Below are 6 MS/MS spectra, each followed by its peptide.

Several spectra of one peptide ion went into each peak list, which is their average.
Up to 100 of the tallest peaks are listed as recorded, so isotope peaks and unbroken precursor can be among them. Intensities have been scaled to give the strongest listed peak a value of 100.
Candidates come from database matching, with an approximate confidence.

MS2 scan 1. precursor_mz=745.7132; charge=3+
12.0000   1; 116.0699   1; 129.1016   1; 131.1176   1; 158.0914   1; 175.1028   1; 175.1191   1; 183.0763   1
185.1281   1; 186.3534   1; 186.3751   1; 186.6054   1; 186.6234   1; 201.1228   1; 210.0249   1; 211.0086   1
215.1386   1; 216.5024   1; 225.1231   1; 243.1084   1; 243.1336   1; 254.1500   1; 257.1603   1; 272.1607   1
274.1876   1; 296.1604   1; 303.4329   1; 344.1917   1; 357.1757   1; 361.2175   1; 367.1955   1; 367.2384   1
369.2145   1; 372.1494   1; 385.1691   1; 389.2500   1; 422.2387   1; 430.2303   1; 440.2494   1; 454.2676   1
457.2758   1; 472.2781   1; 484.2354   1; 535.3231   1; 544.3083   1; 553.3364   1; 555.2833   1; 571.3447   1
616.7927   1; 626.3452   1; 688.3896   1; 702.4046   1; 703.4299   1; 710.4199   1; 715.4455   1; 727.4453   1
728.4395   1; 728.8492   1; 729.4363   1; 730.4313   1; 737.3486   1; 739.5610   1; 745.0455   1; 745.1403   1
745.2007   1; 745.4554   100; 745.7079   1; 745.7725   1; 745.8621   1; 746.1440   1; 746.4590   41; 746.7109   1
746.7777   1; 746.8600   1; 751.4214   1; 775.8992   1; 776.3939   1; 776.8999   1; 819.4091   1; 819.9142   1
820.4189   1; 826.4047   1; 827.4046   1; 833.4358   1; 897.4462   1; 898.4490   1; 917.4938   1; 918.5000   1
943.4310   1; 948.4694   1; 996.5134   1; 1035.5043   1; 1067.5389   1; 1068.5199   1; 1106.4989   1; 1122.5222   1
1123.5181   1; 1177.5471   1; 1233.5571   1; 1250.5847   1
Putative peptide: LENQLSPATDVAVAPHSSAAKE, fairly confident
Explained intensity: 2%; Order not shown by the fragments: L1-E2, Q4-L5, P7-V11, P15-E22
Explained peaks:
y8: 826.4047
y9: 897.4462
y10: 996.5134
y11: 1067.5389
y16++: 775.8992
y17++: 819.4091
b2: 243.1336
b3: 357.1757
b2-H2O: 225.1231
a2: 215.1386
p+++: 745.7079
y16++ isotope: 776.3939
y16++ 2nd isotope: 776.8999
y17++ isotope: 819.9142
y17++ 2nd isotope: 820.4189
y8 isotope: 827.4046
y9 isotope: 898.4490

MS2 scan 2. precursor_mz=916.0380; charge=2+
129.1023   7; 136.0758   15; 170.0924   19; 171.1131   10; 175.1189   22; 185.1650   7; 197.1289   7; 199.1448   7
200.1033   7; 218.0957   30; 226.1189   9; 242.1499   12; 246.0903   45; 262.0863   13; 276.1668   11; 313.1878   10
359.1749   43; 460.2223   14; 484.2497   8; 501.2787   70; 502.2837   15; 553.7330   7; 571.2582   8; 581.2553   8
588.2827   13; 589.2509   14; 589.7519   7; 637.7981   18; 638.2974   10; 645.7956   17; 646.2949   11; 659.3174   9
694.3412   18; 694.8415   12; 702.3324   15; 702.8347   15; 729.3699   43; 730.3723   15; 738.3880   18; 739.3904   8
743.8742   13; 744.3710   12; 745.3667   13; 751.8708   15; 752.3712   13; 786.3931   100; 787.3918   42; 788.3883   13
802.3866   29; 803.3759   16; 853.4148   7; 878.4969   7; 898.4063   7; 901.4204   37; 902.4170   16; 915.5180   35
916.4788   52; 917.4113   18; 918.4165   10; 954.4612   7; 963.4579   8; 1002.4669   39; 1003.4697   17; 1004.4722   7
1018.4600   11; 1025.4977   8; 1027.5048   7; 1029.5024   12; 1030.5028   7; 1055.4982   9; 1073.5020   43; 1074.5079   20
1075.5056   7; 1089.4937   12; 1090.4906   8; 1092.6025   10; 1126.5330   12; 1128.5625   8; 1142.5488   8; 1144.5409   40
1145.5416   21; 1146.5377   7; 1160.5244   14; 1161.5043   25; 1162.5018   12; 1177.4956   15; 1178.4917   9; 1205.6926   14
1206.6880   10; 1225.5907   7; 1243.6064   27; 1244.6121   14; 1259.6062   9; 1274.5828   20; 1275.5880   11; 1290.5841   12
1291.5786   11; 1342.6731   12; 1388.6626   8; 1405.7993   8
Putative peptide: LAQLTVIDVLATGFTLR, fairly confident
Explained intensity: 5%; Order not shown by the fragments: L1-Q3, T5-V6, D8-V9, L10-L16
Explained peaks:
y1: 175.1189
y8: 878.4969
y10: 1092.6025
y11: 1205.6926
y13: 1405.7993
b3: 313.1878
y11 isotope: 1206.6880

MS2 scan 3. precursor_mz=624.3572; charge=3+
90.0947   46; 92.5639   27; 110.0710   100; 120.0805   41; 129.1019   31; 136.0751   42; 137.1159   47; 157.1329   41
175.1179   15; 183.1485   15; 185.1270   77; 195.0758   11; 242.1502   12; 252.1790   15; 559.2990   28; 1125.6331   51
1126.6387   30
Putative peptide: LAIVPDHPLLKDAIPCR, fairly confident
Explained intensity: 54%; Order not shown by the fragments: L1-A2, I3-H7, P8-D12, A13-C16
Explained peaks:
y1: 175.1179
y5: 559.2990
y10: 1125.6331
b2: 185.1270
a2: 157.1329
Imm-H: 110.0710
y10 isotope: 1126.6387

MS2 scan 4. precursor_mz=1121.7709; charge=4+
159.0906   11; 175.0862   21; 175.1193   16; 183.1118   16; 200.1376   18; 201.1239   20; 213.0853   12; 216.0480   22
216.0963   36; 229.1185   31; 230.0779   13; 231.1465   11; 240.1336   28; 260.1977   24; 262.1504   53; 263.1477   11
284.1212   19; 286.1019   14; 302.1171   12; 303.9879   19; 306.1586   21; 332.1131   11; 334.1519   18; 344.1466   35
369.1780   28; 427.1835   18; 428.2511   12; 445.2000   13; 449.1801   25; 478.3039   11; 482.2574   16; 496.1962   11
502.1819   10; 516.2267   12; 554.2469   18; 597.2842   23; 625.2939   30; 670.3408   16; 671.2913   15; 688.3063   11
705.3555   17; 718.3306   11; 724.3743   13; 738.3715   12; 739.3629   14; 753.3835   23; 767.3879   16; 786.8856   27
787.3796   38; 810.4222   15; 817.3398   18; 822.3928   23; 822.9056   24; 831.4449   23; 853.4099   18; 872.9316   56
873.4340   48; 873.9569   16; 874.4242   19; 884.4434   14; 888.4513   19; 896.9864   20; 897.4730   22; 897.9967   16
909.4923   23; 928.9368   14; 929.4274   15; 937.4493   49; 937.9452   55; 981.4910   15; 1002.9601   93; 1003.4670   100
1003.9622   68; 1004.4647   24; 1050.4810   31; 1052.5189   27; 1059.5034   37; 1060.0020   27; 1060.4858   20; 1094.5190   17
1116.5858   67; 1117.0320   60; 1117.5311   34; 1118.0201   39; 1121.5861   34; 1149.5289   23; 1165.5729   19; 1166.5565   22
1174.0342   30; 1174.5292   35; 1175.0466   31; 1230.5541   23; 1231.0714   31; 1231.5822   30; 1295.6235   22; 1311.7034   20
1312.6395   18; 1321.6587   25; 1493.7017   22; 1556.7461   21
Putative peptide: LDDTSSEFNTQRVEC[Carbamidomethyl]LELDNLMETAYATAVSANFRTESR, fairly confident
Explained intensity: 51%; Order not shown by the fragments: L1-D2, S5-V13, E14-E17, D19-N20, A27-A29, V30-E37
Explained peaks:
y1: 175.1193
y2: 262.1504
y10: 1166.5565
y13++: 705.3555
y14++: 786.8856
y15++: 822.3928
y16++: 872.9316
y17++: 937.4493
y17+++: 625.2939
y18++: 1002.9601
y19++: 1059.5034
y21++: 1174.0342
y22++: 1230.5541
b2: 229.1185
b3: 344.1466
b4: 445.2000
b13: 1493.7017
y9-NH3: 1050.4810
y10-NH3: 1149.5289
y12-NH3: 1321.6587
y17-NH3++: 928.9368
y21-NH3++: 1165.5729
b4-H2O: 427.1835
b18-H2O++: 1060.4858
b20-H2O++: 1175.0466
a2: 201.1239
y14++ isotope: 787.3796
y15++ isotope: 822.9056
y16++ isotope: 873.4340
y17-NH3++ isotope: 929.4274
y17++ isotope: 937.9452
y18++ isotope: 1003.4670
y18++ 2nd isotope: 1003.9622
y18++ 3rd isotope: 1004.4647
y19++ isotope: 1060.0020
y21++ isotope: 1174.5292
y22++ isotope: 1231.0714
y22++ 2nd isotope: 1231.5822

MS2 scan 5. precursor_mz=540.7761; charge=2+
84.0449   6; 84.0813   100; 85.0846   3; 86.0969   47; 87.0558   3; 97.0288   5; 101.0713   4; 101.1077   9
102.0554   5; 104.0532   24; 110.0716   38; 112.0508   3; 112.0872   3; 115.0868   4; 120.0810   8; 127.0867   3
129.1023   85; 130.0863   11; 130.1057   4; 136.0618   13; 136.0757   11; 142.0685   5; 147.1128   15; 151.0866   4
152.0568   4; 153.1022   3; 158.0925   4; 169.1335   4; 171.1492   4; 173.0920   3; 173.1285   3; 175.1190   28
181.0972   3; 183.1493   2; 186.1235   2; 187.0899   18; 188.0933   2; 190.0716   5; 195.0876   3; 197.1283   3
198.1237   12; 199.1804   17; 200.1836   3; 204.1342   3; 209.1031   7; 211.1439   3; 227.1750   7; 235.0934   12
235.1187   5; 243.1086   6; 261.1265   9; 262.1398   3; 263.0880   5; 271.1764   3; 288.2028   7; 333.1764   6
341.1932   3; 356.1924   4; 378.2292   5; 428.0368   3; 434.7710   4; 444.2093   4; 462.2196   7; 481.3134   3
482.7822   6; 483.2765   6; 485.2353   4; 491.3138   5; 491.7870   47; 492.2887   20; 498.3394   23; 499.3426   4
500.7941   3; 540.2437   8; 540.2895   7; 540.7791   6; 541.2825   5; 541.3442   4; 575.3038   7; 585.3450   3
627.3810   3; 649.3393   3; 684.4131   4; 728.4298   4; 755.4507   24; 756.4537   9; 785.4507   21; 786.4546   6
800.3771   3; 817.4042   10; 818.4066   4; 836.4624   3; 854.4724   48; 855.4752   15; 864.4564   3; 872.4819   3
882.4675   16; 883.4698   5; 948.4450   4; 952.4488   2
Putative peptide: KS[Phospho]GTEPLIR, confident
Explained intensity: 44%; Order not shown by the fragments: P6-L7
Explained peaks:
y1: 175.1190
y2: 288.2028
y4: 498.3394
y5: 627.3810
y6: 728.4298
y7: 785.4507
y8: 952.4488
y1-NH3: 158.0925
y2-NH3: 271.1764
y4-NH3: 481.3134
y8-H3PO4: 854.4724
b2-H3PO4: 198.1237
b4-H3PO4: 356.1924
b5-H3PO4: 485.2353
a1: 101.1077
p-H3PO4++: 491.7870
p++: 540.7791
Imm-E-H2O: 84.0449
Imm-K-NH3: 84.0813
Imm-L/I: 86.0969
Imm-E: 102.0554
Imm-R-NH3: 112.0872
Imm-K-NH3 isotope: 85.0846
p-H3PO4++ isotope: 492.2887
y4 isotope: 499.3426
p++ isotope: 541.2825
y7 isotope: 786.4546
y8-H3PO4 isotope: 855.4752

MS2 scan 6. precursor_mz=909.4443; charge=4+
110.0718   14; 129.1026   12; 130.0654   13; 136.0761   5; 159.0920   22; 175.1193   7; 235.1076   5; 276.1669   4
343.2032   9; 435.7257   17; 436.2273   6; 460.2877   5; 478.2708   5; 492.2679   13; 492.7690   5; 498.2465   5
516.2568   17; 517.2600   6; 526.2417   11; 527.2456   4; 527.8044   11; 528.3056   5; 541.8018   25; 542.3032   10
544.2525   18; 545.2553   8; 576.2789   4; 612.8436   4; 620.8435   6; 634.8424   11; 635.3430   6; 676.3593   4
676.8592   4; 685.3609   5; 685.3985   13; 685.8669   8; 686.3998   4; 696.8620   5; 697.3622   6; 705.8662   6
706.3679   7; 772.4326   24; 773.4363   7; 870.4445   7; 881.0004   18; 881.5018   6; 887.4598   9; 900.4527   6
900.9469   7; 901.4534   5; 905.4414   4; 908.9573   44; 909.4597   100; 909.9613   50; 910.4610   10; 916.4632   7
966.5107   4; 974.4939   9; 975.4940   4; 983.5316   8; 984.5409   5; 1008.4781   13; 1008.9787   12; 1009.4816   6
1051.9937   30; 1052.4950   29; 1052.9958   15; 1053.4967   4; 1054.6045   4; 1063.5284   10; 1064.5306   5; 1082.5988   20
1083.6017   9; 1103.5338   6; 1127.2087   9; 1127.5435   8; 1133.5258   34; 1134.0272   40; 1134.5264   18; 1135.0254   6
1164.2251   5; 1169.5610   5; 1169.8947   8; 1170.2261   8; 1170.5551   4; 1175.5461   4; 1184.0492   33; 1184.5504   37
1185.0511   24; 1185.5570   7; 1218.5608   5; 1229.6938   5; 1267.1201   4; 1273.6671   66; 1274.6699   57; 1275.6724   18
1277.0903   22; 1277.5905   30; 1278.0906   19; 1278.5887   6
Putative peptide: KQLNRDDIVWTYSGVRPLC[Carbamidomethyl]DDESDSPQAITR, confident
Explained intensity: 53%; Order not shown by the fragments: Q2-D7, G14-R16, P17-D20, P26-Q27, A28-I29
Explained peaks:
y1: 175.1193
y2: 276.1669
y4: 460.2877
y6: 685.3985
y6++: 343.2032
y7: 772.4326
y8: 887.4598
y9: 974.4939
y10: 1103.5338
y11: 1218.5608
y18++: 1008.4781
y19++: 1051.9937
y20++: 1133.5258
y21++: 1184.0492
y22++: 1277.0903
y30+++: 1169.5610
b7: 870.4445
b7++: 435.7257
b8: 983.5316
b8++: 492.2679
b9: 1082.5988
b9++: 541.8018
b10++: 634.8424
b11++: 685.3609
b16++: 966.5107
b11-H2O++: 676.3593
a9: 1054.6045
Imm-Y: 136.0761
Imm-W: 159.0920
b7++ isotope: 436.2273
b8++ isotope: 492.7690
b9++ isotope: 542.3032
b10++ isotope: 635.3430
b11-H2O++ isotope: 676.8592
y6 isotope: 686.3998
y7 isotope: 773.4363
y9 isotope: 975.4940
b8 isotope: 984.5409
y18++ isotope: 1008.9787
y18++ 2nd isotope: 1009.4816
y19++ isotope: 1052.4950
y19++ 2nd isotope: 1052.9958
y19++ 3rd isotope: 1053.4967
b9 isotope: 1083.6017
y20++ isotope: 1134.0272
y20++ 2nd isotope: 1134.5264
y20++ 3rd isotope: 1135.0254
y30+++ isotope: 1169.8947
y30+++ 2nd isotope: 1170.2261
y30+++ 3rd isotope: 1170.5551
y21++ isotope: 1184.5504
y21++ 2nd isotope: 1185.0511
y21++ 3rd isotope: 1185.5570
y22++ isotope: 1277.5905
y22++ 2nd isotope: 1278.0906
y22++ 3rd isotope: 1278.5887

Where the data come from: Derived from Escherichia coli. Fragmentation | HCD.